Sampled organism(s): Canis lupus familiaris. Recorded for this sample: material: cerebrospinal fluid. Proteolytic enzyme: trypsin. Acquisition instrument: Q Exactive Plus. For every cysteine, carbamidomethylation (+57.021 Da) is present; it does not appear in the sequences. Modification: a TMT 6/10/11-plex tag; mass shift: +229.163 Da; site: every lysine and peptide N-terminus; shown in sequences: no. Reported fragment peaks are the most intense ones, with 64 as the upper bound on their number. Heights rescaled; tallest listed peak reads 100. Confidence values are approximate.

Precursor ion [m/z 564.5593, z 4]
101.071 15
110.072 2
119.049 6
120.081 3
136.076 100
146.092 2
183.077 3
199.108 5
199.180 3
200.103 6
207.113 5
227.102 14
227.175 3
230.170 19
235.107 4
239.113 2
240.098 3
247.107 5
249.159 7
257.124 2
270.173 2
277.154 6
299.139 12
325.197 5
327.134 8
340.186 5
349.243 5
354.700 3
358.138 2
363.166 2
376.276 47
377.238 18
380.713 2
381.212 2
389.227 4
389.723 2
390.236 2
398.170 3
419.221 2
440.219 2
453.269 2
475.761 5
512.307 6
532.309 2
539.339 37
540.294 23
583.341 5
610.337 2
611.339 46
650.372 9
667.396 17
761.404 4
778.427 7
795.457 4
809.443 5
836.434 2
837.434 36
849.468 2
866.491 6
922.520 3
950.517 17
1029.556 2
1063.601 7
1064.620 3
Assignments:
376.276 → y1
539.339 → y2
270.173 → y2^2
667.396 → y3
795.457 → y4
866.491 → y5
1029.556 → y6
377.238 → b1
611.339 → b3
837.434 → b5
950.517 → b6
1063.601 → b7
650.372 → y3-NH3
778.427 → y4-NH3
389.723 → y4-NH3^2
849.468 → y5-NH3
349.243 → a1
512.307 → a2
583.341 → a3
809.443 → a5
922.520 → a6
199.108 → int(PE-CO)
199.180 → int(LL-CO)
200.103 → int(AQ)
207.113 → int(YA-CO)
227.102 → int(PE)
227.175 → int(LL)
235.107 → int(YA)
249.159 → int(LY-CO)
257.124 → int(QQ)
277.154 → int(LY)
299.139 → int(YY-CO)
327.134 → int(YY)
340.186 → int(PEL)
363.166 → int(YAQ)
390.236 → int(LLY)
398.170 → int(YYA)
440.219 → int(LYY)
453.269 → int(PELL)
101.071 → Q immonium
120.081 → F immonium
136.076 → Y immonium
230.170 → cleaved tag
Interpretation: FYAPELLYYAQQYK (confidence 99%)
PTMs: only the fixed ones | Mass error: +0.0 ppm | Explained intensity: 86% | Protein match: Albumin (ALB, P49822) | Protein positions: 173-186 | Taxon: Canis lupus | Neutral mass: 2254.208 Da | Order not shown by the fragments: Y2-A3, P4-E5